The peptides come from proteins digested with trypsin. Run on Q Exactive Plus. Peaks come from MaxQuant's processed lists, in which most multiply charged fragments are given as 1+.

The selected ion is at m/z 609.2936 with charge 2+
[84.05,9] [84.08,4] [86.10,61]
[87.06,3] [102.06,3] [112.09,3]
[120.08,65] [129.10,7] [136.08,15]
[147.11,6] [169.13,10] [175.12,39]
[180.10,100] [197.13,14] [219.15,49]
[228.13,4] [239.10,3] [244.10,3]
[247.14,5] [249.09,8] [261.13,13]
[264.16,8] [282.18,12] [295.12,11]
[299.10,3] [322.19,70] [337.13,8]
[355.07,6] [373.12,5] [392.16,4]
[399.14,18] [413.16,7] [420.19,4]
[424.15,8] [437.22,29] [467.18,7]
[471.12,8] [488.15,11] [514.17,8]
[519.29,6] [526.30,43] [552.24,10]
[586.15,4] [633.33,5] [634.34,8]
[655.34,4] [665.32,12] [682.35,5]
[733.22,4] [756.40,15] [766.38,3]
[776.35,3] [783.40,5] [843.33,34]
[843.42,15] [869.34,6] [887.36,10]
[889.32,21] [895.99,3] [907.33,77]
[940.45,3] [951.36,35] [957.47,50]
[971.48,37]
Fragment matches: 84.05: E-H2O immonium, 86.10: L/I immonium, 87.06: N immonium, 102.06: E immonium, 120.08: F immonium, 197.13: b2-CH4SO, 261.13: b2, 282.18: y2, 526.30: y4, 655.34: y5, 756.40: y6, 843.42: y7, 940.45: y8-NH3, 957.47: y8
Peptide candidates:
- LM[Oxidation]NSTEPFPR[Label:13C(6)15N(4)] (confident, 99%)
Mods: oxidation on M2 and a heavy SILAC label on R10
Formula: C46[13C]6H82N10[15N]4O17S
Monoisotopic mass: 1216.5786 Da
Error: -4.9 ppm
Explained intensity: 29%
Bond coverage: 6 of 9
Precursor neutral mass: 1216.573 Da
Order taken from the database: L1-M2, P7-F8, P9-R10